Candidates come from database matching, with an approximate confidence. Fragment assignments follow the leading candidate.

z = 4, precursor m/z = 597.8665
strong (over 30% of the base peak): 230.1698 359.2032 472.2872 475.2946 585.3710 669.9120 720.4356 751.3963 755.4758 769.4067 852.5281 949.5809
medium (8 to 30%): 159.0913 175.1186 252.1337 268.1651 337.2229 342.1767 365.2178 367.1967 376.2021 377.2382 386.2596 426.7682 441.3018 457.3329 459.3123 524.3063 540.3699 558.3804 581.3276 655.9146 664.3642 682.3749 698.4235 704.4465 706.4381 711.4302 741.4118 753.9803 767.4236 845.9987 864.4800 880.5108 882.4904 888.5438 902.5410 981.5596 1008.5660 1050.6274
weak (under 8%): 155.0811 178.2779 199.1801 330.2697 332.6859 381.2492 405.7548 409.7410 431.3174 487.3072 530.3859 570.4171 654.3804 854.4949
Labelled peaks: y1 at 175.12 | y3 at 359.20 | y4 at 472.29 | y5 at 585.37 | y7 at 755.48 | y8 at 852.53 | y8++ at 426.77 | y9 at 949.58 | y9++ at 475.29 | y10 at 1050.63 | y11++ at 704.45 | y12++ at 753.98 | b1 at 377.24 | b2 at 524.31 | b3 at 581.33 | b4 at 682.37 | b5 at 769.41 | b6 at 882.49 | b7 at 981.56 | b8++ at 669.91 | b9++ at 720.44 | b12++ at 846.00 | b13++ at 902.54 | y3-NH3 at 342.18 | b4-H2O at 664.36 | b5-H2O at 751.40 | b6-H2O at 864.48 | b9-H2O++ at 711.43 | a4 at 654.38 | a5 at 741.41 | a6 at 854.49 | int PG at 155.08 | int PPG at 252.13 | int PGI at 268.17 | int PPGI at 365.22 | int PGIL at 381.25 | int K(+229.16)T-CO at 431.32 | int K(+229.16)T-H2O at 441.30 | int VK(+229.16) at 457.33 | int K(+229.16)T at 459.31 | int VK(+229.16)T-H2O at 540.37 | int VK(+229.16)T at 558.38 | int IVK(+229.16) at 570.42 | tag ion at 230.17
First choice: (+229.16)-FFGTSIVK(+229.16)TPPGILLPSR (99%)
Mods: a TMT 6/10/11-plex tag on the N-terminus and a TMT 6/10/11-plex tag on K8 | Monoisotopic mass: 2387.4346 Da | Error: +0.9 ppm | Matched intensity: 83% | Bonds covered: 16 of 17 | Observed mass: 2387.437 Da | Residues whose order the peaks leave open: P16-S17

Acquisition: The study covers Canis lupus familiaris and Angiostrongylus vasorum. Sample conditions: material: plasma (citrate); health: healthy; tmt channels: Angiostrongylus vasorum ESP-treated and PBS control, 5 dogs each; extract: post-polymer N-terminal peptides (TAILS). The digesting enzyme was trypsin. Instrument: Orbitrap Fusion Lumos (fragmentation by HCD).